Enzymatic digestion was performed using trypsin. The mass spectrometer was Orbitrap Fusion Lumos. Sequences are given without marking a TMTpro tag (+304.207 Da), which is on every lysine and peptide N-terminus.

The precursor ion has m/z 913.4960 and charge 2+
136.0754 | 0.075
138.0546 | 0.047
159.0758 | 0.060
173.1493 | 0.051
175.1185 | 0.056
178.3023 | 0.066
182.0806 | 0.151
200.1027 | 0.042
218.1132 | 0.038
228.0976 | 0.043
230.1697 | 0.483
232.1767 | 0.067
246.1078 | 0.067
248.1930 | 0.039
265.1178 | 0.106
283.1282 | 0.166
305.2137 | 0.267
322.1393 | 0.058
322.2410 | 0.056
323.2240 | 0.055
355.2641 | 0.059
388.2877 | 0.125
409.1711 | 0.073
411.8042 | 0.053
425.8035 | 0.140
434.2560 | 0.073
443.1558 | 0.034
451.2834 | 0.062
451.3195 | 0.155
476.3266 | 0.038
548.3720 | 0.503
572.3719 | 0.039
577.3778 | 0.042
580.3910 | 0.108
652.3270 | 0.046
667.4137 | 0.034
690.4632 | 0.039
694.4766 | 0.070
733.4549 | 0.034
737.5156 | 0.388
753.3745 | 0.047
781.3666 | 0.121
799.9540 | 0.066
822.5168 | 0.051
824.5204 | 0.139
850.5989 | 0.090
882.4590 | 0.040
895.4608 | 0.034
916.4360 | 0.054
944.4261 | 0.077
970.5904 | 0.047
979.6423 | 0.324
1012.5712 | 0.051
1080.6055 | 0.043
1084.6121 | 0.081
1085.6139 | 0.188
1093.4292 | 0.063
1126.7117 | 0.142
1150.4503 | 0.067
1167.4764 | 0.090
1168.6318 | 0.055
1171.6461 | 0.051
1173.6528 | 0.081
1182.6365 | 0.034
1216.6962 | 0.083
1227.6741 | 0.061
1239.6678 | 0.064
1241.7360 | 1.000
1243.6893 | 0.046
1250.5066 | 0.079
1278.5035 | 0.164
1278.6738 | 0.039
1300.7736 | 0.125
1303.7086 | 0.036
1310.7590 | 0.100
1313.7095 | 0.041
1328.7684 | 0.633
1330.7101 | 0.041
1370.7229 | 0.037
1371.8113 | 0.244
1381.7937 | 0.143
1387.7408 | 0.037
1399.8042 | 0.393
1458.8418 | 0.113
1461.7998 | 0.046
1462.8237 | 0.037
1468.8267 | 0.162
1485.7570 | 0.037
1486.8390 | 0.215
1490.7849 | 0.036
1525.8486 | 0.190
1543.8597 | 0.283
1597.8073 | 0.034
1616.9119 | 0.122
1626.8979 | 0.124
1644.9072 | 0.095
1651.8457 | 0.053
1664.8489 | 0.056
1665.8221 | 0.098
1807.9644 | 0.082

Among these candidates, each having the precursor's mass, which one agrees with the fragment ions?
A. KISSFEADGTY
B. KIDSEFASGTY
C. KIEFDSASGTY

Selected: C, KIEFDSASGTY.

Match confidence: high
Interpreted peaks: y1 at 182.0806; y2 at 283.1282; b1 at 737.5156; b2 at 850.5989; b3 at 979.6423; b4 at 1126.7117; b5 at 1241.7360; b6 at 1328.7684; b7 at 1399.8042; b8 at 1486.8390; b9 at 1543.8597; b10 at 1644.9072; y2-H2O at 265.1178; y3-H2O at 322.1393; y4-H2O at 409.1711; b6-H2O at 1310.7590; b7-H2O at 1381.7937; b8-H2O at 1468.8267; b9-H2O at 1525.8486; b10-H2O at 1626.8979; a6 at 1300.7736; a7 at 1371.8113; a8 at 1458.8418; a10 at 1616.9119; int SA at 159.0758; int SAS-H2O at 228.0976; int SAS at 246.1078; imm(Y) at 136.0754; whole tag at 305.2137